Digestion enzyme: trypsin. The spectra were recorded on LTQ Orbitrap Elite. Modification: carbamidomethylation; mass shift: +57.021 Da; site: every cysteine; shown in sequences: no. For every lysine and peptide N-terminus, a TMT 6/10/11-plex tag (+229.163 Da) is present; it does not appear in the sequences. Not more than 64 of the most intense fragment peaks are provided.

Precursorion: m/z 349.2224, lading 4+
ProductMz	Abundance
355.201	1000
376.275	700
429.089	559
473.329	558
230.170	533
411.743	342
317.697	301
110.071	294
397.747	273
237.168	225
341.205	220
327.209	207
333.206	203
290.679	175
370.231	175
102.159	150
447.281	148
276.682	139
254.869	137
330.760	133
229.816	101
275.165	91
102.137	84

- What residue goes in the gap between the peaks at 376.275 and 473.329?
  Spacing 97.054 -> proline (P), residue mass 97.053.

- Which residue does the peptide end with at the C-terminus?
  Lysine, written K.

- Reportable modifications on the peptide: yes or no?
  No modifications to list.

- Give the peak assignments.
  - 376.275: y(1) +K
- 473.329: y(2) +P
- 237.168: y(2)^2
- 290.679: b(3)^2 +GRH
- 355.201: b(4)^2 +E
- 411.743: b(5)^2 +I
- 110.071: H immonium
- 230.170: tag ion

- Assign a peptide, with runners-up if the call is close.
  GRHEIVPK
Estimated probability: 0.99

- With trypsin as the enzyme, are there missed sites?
  Yes: after R2 (1 in all).